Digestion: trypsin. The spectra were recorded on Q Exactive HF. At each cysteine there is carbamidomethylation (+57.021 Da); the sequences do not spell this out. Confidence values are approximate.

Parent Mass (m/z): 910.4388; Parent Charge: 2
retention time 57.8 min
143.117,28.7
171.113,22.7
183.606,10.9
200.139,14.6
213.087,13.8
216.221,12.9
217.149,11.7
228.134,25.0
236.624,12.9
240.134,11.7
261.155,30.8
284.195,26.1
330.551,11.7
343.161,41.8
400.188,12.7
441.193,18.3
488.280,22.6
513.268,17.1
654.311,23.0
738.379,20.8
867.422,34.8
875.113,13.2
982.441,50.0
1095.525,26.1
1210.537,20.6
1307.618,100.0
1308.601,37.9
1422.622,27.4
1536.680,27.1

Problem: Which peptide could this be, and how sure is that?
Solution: {"GLINDPDIDESYNINK": "secure, 99%"}

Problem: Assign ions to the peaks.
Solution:
m/z 143.117: a2
m/z 171.113: b2
m/z 200.139: int IN-CO
m/z 213.087: int DP
m/z 228.134: int IN
m/z 261.155: y2
m/z 284.195: b3
m/z 343.161: int IND
m/z 488.280: y4
m/z 513.268: b5
m/z 654.311: y11++
m/z 738.379: y6
m/z 867.422: y7
m/z 982.441: y8
m/z 1095.525: y9
m/z 1210.537: y10
m/z 1307.618: y11
m/z 1422.622: y12
m/z 1536.680: y13

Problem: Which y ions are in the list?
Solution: y2, y4, y6, y7, y8, y9, y10, y11, y12 and y13.